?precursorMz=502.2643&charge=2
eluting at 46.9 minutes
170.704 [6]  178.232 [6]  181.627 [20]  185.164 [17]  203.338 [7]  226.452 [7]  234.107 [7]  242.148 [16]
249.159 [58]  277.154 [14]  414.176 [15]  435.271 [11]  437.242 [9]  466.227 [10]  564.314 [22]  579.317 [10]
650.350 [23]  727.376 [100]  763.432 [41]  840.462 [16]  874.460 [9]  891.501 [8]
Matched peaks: 435.271 is y3 +FLR, 564.314 is y4 +E, 727.376 is y5 +Y, 840.462 is y6 +L, 277.154 is b2 +YL, 249.159 is a2
Likeliest peptide: YLYEFLR - 0.99
Modifications: none | Formula: C50H70N10O12 | Monoisotopic mass: 1002.5175 Da | From protein: Vacuolar transporter chaperone 3 complex subunit 3 (VTC3, Q02725) | Species: Saccharomyces cerevisiae | Precursor neutral mass: 1002.514 Da | Peptide ends: one end was not made by the enzyme | Residues whose order the peaks leave open: F5-R7

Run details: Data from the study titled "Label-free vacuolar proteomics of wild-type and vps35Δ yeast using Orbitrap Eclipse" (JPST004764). The sample comes from Saccharomyces cerevisiae. The peptides come from proteins digested with trypsin. Peptides were fragmented with HCD and the spectra were recorded on Orbitrap Eclipse.